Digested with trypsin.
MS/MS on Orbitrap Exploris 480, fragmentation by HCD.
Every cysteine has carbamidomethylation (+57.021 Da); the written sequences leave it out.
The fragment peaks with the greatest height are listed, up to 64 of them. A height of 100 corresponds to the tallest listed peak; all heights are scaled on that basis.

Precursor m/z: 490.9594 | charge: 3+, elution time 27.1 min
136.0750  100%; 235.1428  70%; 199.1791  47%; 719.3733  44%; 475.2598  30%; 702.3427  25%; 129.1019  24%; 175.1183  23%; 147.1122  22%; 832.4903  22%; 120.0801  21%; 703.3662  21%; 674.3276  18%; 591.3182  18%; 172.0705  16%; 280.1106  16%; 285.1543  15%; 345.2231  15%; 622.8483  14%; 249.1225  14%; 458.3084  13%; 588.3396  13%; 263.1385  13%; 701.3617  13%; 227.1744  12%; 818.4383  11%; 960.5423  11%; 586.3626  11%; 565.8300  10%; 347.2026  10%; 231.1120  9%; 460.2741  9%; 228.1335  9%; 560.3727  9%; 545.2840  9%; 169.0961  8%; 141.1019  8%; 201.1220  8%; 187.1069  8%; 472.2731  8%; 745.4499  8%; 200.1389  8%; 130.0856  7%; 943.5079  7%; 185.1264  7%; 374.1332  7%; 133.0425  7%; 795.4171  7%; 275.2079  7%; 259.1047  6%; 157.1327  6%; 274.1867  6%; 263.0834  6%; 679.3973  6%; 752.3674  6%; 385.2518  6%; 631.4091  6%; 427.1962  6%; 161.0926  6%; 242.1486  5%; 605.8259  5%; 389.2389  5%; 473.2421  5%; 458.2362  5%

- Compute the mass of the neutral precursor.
  Using (m/z − 1.00728) × 3, the mass is 1469.856 Da.

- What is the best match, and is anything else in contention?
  {"LLNGLQSNAATIKK": 0.99}

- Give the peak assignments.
  199.18 -> a2 | 129.10 -> y1-H2O | 147.11 -> y1 | 832.49 -> y8 | 285.15 -> internal LNG | 622.85 -> y12++ | 227.17 -> b2 | 960.54 -> y9 | 565.83 -> y11++ | 560.37 -> y5 | 745.45 -> y7 | 130.09 -> y1-NH3 | 943.51 -> y9-NH3 | 275.21 -> y2 | 679.40 -> y13++ | 631.41 -> y6